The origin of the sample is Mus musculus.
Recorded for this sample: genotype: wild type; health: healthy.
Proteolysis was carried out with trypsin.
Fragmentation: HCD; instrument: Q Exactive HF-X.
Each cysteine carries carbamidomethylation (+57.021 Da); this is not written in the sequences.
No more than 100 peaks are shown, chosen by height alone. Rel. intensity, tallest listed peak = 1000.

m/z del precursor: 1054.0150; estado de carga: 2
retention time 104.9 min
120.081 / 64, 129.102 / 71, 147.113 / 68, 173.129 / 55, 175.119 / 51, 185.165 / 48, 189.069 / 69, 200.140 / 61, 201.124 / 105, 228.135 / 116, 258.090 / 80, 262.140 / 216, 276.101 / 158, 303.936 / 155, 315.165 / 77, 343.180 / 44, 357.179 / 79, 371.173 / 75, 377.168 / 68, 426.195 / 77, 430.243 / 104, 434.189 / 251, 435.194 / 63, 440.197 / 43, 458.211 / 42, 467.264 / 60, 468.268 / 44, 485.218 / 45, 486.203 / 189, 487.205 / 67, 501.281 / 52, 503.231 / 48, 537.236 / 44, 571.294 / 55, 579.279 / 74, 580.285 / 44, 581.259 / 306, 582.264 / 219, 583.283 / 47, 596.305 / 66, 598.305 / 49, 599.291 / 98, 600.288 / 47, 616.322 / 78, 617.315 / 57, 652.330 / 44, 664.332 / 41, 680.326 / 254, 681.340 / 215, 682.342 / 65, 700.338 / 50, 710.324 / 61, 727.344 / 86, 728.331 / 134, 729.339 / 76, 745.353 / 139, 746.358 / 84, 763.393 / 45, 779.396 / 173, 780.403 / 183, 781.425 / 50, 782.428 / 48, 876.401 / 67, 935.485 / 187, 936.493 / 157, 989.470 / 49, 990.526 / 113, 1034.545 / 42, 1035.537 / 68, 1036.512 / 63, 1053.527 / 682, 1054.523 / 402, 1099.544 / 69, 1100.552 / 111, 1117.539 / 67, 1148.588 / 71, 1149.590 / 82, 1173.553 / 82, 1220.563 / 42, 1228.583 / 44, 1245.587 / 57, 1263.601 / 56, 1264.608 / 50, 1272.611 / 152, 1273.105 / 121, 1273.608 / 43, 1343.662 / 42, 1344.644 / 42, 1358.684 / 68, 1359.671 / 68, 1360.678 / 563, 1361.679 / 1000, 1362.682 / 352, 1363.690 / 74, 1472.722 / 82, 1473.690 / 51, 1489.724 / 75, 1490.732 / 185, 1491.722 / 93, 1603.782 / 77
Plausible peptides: {"LDQAASYLQQLMDEAPSAR": "good"}
PTMs: none; Molecular formula: C89H143N25O32S; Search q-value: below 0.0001; Organism: Mus musculus; Precursor neutral mass: 2106.015 Da; Residues the ladder does not order: L1-Q3, A4-Y7, D13-E14, P16-A18
Matched peaks:
175.119 y1
430.243 y4
501.281 y5
745.353 y7
876.401 y8
989.470 y9
1117.539 y10
1245.587 y11
1358.684 y12
357.179 b3
727.344 y7-H2O
728.331 y7-NH3
1099.544 y10-H2O
1228.583 y11-NH3
1100.552 b10-H2O
201.124 a2
729.339 y7-NH3 iso1
746.358 y7 iso1